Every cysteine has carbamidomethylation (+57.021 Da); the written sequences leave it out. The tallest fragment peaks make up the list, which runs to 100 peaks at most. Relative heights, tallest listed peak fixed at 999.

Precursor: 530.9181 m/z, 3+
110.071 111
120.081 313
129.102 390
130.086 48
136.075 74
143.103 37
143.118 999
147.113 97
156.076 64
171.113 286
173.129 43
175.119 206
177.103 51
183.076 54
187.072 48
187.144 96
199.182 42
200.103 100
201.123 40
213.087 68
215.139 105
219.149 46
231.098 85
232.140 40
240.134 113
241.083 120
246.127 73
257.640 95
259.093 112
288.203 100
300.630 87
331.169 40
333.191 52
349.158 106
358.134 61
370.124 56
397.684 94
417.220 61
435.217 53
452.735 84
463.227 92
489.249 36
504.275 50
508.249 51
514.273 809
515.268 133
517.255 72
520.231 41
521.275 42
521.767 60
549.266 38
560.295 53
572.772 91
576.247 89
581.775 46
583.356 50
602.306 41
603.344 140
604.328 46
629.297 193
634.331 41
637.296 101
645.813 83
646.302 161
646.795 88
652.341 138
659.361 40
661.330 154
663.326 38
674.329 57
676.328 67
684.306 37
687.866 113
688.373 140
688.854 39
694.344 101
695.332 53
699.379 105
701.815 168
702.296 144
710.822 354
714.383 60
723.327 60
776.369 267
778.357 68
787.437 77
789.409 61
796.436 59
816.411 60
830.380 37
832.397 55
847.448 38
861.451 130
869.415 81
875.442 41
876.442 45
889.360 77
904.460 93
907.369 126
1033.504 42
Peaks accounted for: {"143.118": "a2", "514.273": "y4", "710.822": "y11++", "120.081": "imm(F)", "171.113": "b2", "776.369": "y6", "175.119": "y1", "629.297": "y5", "701.815": "y11-H2O++", "646.302": "y10++", "241.083": "internal EE-H2O", "259.093": "internal EE", "637.296": "y10-H2O++", "257.640": "y4++", "904.460": "y7", "572.772": "y9-H2O++", "231.098": "internal EE-CO", "452.735": "y7++", "517.255": "y8++", "213.087": "internal DP", "417.220": "y3", "508.249": "y8-H2O++", "581.775": "y9++", "1033.504": "y8"}
Proposed sequence: GLEEEEKFDPNQR
Estimated confidence: very high
Also possible: none found
Mods: none; Calculated monoisotopic mass: 1589.7322 Da; Matched intensity: 46%; Cleavages seen: 10 of 12; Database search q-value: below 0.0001; Source protein: ATP-dependent RNA helicase DHX29 (Dhx29, Q6PGC1); Protein positions: 249-261; Species: Mus musculus; Order not fixed by the main ion series: G1-L2, N11-Q12

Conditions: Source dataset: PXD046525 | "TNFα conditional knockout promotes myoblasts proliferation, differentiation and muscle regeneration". Derived from Mus musculus. The sample: material: primary myoblasts; genotype: floxed control (Tnf flox); time: 2 days differentiation; extract: nuclear protein fraction. Peptides were generated by digestion with trypsin. Instrument: Orbitrap Exploris 480, HCD.